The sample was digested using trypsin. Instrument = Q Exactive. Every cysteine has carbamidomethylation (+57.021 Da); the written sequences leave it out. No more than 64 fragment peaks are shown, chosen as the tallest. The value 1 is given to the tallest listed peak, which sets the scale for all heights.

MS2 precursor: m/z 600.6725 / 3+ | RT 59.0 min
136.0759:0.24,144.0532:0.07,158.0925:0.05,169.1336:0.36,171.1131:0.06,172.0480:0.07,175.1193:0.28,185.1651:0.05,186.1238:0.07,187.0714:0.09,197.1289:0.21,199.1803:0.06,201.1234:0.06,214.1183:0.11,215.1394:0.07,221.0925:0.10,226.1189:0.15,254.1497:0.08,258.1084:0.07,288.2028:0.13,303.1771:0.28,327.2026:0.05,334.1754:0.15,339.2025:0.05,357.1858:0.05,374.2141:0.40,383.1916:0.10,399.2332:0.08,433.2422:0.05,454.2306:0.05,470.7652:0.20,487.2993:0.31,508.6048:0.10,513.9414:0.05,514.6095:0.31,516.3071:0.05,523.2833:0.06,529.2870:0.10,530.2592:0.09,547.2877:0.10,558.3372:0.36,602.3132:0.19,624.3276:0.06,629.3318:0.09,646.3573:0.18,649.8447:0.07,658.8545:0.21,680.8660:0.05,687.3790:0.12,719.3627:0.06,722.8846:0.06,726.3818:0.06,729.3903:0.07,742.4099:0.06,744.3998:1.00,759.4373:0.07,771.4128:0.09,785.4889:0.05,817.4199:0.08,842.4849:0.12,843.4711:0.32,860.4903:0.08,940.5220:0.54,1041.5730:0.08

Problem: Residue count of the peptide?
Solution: 18 residues in total.

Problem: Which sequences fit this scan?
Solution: YGLVNVLTPVGEALAGAR
Conf.: secure, 99%

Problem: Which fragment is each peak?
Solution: 175.1193 (y1 +R), 303.1771 (y3 +GA), 374.2141 (y4 +A), 487.2993 (y5 +L), 558.3372 (y6 +A), 687.3790 (y7 +E), 744.3998 (y8 +G), 843.4711 (y9 +V), 940.5220 (y10 +P), 470.7652 (y10(2+)), 1041.5730 (y11 +T), 221.0925 (b2 +YG), 334.1754 (b3 +L), 433.2422 (b4 +V), 547.2877 (b5 +N), 646.3573 (b6 +V), 759.4373 (b7 +L), 860.4903 (b8 +T), 158.0925 (y1-NH3), 357.1858 (y4-NH3), 530.2592 (b5-NH3), 629.3318 (b6-NH3), 742.4099 (b7-NH3), 842.4849 (b8-H2O), 169.1336 (internal PV-CO), 171.1131 (internal GL), 186.1238 (internal VN-CO), 187.0714 (internal GE), 197.1289 (internal PV), 214.1183 (internal VN), 215.1394 (internal LT), 254.1497 (internal PVG), 258.1084 (internal GEA), 327.2026 (internal LVN), 383.1916 (internal PVGE), 454.2306 (internal PVGEA), 136.0759 (imm. Y)

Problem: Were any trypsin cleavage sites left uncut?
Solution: There are none.

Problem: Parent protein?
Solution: Enoyl-CoA hydratase (FRAAL3799, Q0RJ70), residues 170 to 187.

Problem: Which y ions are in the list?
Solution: y1, y3, y4, y5, y6, y7, y8, y9, y10 and y11.